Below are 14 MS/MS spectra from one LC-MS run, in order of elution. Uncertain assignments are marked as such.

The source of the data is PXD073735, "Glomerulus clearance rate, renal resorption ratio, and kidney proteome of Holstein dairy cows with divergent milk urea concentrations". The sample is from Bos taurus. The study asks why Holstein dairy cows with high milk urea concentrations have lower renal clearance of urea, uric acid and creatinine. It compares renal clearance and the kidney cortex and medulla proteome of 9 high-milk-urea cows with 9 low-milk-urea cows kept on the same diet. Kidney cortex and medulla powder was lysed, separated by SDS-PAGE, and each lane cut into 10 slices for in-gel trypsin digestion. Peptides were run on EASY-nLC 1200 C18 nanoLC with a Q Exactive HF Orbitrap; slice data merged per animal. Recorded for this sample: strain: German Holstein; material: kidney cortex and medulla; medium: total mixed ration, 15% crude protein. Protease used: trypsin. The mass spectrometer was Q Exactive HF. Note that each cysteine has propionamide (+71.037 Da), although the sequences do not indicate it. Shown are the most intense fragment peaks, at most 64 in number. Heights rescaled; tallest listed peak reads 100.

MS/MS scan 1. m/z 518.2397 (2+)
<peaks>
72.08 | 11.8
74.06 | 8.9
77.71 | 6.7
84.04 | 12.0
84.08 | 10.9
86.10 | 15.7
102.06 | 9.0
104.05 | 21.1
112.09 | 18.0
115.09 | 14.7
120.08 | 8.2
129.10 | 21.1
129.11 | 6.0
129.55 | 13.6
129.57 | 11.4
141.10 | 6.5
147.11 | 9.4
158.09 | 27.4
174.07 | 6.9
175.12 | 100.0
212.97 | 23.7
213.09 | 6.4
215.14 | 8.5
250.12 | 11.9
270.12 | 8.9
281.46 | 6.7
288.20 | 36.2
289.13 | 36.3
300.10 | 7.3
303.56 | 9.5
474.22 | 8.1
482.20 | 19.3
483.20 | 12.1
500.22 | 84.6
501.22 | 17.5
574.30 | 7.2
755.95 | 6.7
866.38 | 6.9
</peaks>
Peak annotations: no assignments
Possible identities: unassigned

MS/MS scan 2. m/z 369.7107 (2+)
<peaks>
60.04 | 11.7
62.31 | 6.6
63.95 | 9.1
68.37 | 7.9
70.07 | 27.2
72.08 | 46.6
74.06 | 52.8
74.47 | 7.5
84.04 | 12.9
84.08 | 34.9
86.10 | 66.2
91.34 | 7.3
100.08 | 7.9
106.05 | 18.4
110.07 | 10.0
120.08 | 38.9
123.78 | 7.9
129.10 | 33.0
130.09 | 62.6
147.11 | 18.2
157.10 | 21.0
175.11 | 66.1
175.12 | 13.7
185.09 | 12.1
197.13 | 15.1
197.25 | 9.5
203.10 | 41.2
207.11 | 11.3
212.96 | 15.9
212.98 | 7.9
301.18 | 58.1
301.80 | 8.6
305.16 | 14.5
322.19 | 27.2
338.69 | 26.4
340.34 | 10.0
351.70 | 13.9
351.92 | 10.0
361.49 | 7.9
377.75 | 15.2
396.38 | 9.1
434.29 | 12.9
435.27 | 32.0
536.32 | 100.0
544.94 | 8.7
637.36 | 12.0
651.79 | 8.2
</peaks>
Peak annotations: no assignments
Possible identities: unknown

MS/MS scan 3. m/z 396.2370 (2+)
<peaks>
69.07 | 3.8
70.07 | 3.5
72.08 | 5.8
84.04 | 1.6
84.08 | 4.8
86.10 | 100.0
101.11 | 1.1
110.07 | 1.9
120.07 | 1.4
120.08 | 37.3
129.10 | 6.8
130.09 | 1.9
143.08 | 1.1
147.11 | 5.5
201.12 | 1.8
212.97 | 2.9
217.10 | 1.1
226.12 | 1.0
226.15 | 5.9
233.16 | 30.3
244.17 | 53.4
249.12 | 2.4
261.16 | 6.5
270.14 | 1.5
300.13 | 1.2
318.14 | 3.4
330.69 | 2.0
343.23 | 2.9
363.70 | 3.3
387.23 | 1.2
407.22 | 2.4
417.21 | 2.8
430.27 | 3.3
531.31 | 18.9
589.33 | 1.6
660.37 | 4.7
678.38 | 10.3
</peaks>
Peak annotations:
- 147.11: y1
- 244.17: y2
- 343.23: y3
- 430.27: y4
- 531.31: y5
- 678.38: y6
- 261.16: b2
- 129.10: y1-H2O
- 130.09: y1-NH3
- 226.15: y2-H2O
- 660.37: y6-H2O
- 330.69: y6-H2O 2+
- 233.16: a2
- 387.23: p-H2O 2+
- 249.12: int(FT)
- 70.07: Imm-P
- 72.08: Imm-V
- 84.08: Imm-K-NH3
- 86.10: Imm-L/I
- 101.11: Imm-K
- 120.08: Imm-F
Possible identities:
1. IFTSVPK 0.98

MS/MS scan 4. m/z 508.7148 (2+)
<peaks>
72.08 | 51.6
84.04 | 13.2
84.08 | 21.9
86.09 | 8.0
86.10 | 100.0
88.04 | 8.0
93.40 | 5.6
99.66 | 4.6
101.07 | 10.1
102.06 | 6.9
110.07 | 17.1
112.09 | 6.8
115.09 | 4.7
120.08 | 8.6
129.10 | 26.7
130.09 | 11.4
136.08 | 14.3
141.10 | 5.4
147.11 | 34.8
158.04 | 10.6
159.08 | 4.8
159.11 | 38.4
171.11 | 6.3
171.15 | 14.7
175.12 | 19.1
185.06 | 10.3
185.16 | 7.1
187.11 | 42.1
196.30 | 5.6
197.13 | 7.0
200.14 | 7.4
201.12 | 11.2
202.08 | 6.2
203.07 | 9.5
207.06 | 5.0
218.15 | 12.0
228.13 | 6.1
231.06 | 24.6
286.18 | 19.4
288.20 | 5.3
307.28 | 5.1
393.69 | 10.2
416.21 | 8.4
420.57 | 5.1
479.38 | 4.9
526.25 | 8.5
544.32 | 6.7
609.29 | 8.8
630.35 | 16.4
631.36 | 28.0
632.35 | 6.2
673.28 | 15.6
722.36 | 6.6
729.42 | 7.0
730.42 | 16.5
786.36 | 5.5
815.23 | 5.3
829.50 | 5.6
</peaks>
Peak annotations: no assignments
Possible identities: not identified

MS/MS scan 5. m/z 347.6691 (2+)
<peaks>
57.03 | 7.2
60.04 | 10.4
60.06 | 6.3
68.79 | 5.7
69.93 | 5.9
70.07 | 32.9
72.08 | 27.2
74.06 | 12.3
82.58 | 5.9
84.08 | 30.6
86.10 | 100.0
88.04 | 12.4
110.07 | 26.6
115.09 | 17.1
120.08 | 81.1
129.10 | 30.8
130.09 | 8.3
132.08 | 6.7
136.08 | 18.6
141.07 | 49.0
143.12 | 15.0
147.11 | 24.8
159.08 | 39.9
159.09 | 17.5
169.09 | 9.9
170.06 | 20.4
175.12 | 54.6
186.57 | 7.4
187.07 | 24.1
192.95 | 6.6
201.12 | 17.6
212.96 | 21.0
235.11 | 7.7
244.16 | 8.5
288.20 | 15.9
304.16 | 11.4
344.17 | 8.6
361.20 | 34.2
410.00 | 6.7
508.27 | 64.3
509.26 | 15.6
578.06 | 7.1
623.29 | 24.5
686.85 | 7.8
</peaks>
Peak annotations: no assignments
Possible identities: unknown

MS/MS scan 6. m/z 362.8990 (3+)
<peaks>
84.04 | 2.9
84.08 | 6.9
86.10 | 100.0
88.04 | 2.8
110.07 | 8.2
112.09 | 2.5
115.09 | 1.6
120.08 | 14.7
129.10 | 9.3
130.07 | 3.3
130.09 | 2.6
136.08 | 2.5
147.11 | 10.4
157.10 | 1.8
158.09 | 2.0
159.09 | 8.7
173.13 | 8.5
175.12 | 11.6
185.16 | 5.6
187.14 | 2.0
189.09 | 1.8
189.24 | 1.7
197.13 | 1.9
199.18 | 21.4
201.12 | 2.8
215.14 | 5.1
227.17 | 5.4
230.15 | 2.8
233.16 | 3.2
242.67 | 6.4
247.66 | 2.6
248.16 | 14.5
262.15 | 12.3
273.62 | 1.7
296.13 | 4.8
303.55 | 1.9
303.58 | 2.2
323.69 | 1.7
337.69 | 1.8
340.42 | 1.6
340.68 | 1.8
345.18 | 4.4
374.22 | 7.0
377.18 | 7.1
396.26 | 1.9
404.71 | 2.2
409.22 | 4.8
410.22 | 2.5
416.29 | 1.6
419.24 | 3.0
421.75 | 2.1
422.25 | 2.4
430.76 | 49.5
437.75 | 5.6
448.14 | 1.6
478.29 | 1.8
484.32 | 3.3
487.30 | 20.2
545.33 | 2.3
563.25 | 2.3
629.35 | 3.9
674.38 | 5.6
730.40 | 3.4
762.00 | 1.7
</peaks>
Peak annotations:
- 175.12: y1
- 419.24: y3
- 323.69: y5 2+
- 374.22: y6 2+
- 430.76: y7 2+
- 487.30: y8 2+
- 227.17: b2
- 158.09: y1-NH3
- 629.35: y5-NH3
- 730.40: y6-NH3
- 421.75: y7-H2O 2+
- 422.25: y7-NH3 2+
- 199.18: a2
- 187.14: int(LT-CO)
- 197.13: int(LT-H2O)
- 215.14: int(LT)
- 86.10: Imm-L/I
- 112.09: Imm-R-NH3
- 120.08: Imm-F
Possible identities:
1. IILTARPFR 0.85
2. none of these 0.15
Probable co-eluting peptide: GTHLLWDSR, 3+, precursor 362.19. Ions: y2 262.15, b3 296.13, y3 377.18, b4 409.22, y4 563.25

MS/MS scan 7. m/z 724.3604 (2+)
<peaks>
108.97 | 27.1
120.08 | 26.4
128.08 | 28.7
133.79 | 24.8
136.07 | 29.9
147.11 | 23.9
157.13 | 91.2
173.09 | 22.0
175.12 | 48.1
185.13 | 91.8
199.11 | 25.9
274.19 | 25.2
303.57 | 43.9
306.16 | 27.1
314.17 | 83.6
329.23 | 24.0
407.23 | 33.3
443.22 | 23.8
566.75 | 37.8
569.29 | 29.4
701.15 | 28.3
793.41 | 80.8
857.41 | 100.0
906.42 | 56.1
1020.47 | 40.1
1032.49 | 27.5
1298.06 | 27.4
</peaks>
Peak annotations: no assignments
Possible identities: no reliable match

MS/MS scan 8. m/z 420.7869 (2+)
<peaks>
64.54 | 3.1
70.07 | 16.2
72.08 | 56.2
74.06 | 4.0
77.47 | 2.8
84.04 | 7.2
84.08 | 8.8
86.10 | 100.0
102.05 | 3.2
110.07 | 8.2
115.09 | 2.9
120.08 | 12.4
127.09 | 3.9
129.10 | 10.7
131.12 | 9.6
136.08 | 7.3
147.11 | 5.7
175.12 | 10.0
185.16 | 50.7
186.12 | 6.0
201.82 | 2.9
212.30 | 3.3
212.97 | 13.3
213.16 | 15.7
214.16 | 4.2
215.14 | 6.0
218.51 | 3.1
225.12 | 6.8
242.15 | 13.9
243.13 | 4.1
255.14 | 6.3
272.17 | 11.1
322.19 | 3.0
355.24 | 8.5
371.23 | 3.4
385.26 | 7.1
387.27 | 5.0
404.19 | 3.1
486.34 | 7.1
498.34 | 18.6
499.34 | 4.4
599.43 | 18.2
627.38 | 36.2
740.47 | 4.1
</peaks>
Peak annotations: no assignments
Possible identities: none found

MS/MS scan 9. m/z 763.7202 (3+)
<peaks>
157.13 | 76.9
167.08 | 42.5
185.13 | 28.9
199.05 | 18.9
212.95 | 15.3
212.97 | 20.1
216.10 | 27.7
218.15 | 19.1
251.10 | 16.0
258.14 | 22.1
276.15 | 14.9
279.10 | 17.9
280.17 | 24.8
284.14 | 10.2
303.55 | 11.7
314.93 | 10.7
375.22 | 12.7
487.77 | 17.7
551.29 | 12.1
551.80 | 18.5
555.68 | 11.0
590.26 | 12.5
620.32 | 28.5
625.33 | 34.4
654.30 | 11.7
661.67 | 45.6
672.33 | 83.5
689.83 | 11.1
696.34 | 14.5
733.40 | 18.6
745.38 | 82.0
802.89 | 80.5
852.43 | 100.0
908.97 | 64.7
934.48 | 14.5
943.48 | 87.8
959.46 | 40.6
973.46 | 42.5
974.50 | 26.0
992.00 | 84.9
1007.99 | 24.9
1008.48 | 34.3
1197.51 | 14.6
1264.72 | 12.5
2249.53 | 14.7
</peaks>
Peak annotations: no assignments
Possible identities: no peptide assigned

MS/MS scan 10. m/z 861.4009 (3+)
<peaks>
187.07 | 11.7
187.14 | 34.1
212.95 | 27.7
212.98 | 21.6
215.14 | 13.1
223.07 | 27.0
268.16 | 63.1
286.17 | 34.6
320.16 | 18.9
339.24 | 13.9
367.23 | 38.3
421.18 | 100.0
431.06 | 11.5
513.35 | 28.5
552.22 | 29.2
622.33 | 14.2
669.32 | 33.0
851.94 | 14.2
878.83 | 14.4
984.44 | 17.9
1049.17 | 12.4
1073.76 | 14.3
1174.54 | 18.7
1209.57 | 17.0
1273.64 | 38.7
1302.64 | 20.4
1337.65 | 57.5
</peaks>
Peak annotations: no assignments
Possible identities: unknown

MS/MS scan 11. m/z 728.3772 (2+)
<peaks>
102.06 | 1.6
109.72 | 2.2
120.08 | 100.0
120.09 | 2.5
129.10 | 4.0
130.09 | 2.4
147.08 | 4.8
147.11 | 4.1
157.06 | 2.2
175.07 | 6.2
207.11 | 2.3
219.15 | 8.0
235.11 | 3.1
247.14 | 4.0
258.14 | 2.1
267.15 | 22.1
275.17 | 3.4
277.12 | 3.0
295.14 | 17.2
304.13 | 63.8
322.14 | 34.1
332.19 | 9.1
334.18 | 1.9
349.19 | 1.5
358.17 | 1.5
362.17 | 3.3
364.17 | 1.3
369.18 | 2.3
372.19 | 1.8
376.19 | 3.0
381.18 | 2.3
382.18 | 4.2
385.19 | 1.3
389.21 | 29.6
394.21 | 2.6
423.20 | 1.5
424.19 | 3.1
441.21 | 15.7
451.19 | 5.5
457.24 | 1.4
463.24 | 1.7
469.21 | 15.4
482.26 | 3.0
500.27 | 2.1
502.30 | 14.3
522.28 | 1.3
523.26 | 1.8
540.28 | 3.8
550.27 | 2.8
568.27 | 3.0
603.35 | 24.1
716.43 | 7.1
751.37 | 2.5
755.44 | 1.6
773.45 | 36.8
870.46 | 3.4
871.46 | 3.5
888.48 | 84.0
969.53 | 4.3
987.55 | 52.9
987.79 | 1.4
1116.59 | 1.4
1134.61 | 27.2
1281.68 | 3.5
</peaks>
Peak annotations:
- 147.11: y1
- 275.17: y2
- 1134.61: y9
- 1281.68: y10
- 175.07: b2
- 322.14: b3
- 129.10: y1-H2O
- 130.09: y1-NH3
- 258.14: y2-NH3
- 157.06: b2-H2O
- 304.13: b3-H2O
- 147.08: a2
- 120.08: Imm-F
Possible identities:
1. SSFKDIDQLFQK 0.35
2. none of these 0.65

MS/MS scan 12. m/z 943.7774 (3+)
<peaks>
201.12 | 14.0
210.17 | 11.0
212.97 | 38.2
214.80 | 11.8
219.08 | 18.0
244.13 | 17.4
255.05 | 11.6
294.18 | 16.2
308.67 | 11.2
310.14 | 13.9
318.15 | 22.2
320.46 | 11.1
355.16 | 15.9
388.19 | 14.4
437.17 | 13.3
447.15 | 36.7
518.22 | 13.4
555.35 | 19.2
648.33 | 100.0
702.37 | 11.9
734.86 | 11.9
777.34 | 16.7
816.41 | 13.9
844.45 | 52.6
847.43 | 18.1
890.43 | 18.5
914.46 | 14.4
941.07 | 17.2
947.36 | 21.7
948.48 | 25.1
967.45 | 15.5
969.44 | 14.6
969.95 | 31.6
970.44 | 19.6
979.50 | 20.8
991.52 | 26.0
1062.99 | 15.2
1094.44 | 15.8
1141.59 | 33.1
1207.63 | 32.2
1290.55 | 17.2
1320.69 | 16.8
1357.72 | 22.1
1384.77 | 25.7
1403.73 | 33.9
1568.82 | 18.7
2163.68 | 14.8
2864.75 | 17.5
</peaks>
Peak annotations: no assignments
Possible identities: no reliable match

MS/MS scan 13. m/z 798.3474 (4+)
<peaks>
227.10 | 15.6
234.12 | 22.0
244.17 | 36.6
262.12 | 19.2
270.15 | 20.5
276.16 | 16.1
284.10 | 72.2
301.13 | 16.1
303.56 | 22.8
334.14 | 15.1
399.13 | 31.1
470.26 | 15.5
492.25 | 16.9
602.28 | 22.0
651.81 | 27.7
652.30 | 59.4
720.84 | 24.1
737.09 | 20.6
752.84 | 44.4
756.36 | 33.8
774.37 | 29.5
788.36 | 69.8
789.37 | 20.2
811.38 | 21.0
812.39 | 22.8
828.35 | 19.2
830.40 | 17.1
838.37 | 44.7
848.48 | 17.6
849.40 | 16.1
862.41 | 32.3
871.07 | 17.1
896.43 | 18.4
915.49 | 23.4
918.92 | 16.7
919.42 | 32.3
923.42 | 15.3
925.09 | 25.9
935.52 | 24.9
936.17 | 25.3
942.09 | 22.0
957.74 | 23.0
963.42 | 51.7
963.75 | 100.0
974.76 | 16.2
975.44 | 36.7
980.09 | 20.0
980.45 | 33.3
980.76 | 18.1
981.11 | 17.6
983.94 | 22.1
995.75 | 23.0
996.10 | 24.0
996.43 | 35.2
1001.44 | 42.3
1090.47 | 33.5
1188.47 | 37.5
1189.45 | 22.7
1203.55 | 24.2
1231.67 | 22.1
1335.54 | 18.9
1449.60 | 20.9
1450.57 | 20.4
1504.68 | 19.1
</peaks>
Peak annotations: no assignments
Possible identities: unassigned
Some peaks fit a peptide that may have been co-isolated: WNDYDRPEEFNFASDVLDHWTQM[Oxidation]EK, 4+, precursor 797.85. Ions: y2 276.16, b2 301.13, y5 652.30, y6 838.37, y7 975.44, y9 1203.55, y12 1504.68

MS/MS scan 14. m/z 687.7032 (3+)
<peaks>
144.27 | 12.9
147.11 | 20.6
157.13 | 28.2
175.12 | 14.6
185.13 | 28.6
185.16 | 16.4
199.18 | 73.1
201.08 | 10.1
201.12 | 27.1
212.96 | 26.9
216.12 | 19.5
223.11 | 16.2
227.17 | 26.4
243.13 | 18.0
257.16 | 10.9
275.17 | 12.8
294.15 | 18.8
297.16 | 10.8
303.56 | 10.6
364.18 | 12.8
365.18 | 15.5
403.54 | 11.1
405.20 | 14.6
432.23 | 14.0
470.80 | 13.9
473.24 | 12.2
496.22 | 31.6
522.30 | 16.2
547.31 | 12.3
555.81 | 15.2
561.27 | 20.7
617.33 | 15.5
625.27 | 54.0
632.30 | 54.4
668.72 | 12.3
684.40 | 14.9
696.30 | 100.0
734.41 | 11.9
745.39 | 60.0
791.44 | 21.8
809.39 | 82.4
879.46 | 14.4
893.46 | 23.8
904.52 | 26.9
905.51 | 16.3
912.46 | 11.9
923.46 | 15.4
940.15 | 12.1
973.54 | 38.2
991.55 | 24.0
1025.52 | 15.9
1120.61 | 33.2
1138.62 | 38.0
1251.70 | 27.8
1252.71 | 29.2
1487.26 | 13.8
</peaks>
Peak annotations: no assignments
Possible identities: no peptide assigned